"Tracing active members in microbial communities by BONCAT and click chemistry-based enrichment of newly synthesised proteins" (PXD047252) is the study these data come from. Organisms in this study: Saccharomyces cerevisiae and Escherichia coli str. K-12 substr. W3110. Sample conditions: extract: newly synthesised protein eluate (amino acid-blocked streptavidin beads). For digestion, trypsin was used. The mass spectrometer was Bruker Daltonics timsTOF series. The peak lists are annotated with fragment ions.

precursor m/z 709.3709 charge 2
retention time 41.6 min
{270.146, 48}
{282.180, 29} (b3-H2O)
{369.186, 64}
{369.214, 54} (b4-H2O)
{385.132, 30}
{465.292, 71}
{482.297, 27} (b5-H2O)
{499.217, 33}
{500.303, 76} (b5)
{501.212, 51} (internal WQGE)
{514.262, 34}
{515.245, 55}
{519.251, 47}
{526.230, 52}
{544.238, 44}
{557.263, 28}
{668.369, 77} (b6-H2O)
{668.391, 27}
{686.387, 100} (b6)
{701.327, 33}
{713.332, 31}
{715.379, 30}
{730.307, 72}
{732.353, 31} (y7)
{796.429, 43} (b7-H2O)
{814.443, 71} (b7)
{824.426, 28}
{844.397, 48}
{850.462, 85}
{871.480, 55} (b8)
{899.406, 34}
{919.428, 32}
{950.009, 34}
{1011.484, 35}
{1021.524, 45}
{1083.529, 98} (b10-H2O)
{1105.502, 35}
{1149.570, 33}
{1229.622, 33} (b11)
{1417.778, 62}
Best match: VTVSLWQGETQVA - 85%
Mods: none; Mass error: +1.7 ppm; Intensity explained: 39%; Backbone bonds with an ion: 5 of 12; From protein: Beta-galactosidase (lacZ, Q8X685); Residues: 257-269; Taxon: Escherichia coli; Cleavage: one end was not made by the enzyme